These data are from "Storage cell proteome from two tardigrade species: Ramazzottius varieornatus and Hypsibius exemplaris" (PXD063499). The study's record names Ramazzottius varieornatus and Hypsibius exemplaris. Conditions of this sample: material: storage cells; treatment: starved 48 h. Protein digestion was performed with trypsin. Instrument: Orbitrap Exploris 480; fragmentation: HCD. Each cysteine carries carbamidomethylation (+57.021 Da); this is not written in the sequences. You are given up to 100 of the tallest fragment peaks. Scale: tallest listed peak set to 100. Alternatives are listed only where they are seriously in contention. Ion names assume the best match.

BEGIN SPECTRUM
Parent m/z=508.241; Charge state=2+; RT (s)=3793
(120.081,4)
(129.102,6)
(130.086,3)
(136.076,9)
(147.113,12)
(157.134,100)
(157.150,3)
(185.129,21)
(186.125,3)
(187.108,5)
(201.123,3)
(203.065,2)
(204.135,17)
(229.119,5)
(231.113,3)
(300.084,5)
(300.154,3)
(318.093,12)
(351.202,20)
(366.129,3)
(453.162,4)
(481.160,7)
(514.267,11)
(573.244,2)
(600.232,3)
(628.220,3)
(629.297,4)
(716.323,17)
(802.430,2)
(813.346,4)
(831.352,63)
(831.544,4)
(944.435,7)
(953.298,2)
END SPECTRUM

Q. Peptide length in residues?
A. Number of residues: 9.

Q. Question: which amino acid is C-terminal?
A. That is lysine (K).

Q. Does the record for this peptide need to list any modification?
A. No, there is none to report.

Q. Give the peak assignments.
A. 120.081 Imm-F | 129.102 y1-H2O | 130.086 y1-NH3 | 136.076 Imm-Y | 147.113 y1 | 157.134 a2 | 185.129 b2 | 186.125 y2-H2O | 187.108 y2-NH3 | 201.123 internal-LD-CO | 203.065 internal-DS | 204.135 y2 | 229.119 internal-LD | 300.084 internal-DSD-H2O | 300.154 b3 | 318.093 internal-DSD | 351.202 y3 | 366.129 internal-SDY | 481.160 internal-DSDY | 514.267 y4 | 629.297 y5 | 716.323 y6 | 813.346 y7-H2O | 831.352 y7 | 944.435 y8

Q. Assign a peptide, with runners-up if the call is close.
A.
* ALDSDYFGK: firm

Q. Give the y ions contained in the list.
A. y1, y2, y3, y4, y5, y6, y7 and y8.

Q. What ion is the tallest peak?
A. m/z 157.134 represents a2, namely the first 2 residues (AL), charge 1+, minus CO.